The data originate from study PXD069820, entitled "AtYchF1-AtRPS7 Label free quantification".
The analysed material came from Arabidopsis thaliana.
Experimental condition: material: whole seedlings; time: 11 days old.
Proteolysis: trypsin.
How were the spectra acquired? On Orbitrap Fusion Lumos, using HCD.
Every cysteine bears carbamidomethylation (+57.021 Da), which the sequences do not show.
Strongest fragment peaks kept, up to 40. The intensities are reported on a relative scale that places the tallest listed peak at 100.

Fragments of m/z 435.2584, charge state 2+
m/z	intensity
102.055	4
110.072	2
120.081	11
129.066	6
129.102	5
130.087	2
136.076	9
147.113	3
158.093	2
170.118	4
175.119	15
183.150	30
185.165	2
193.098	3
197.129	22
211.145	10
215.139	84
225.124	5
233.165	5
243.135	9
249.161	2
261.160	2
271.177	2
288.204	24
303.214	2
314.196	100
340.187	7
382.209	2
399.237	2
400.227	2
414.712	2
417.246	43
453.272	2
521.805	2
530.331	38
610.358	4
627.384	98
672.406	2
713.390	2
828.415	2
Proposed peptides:
* EIPIELR, probability 0.98
Modifications: none
Molecular formula: C39H68N10O12
Intensity explained: 84%
Measured neutral mass: 868.502 Da
Residues whose order the peaks leave open: E1-I2
Peak annotations: 314.20 y5²⁺ | 627.38 y5 | 215.14 a2 | 417.25 y3 | 530.33 y4 | 183.15 internal IP-CO | 288.20 y2 | 175.12 y1 | 211.15 internal IP | 243.14 b2 | 340.19 b3 | 225.12 b2-H2O | 610.36 y5-NH3 | 102.06 a1 | 399.24 y3-H2O | 158.09 y1-NH3 | 271.18 y2-NH3 | 453.27 b4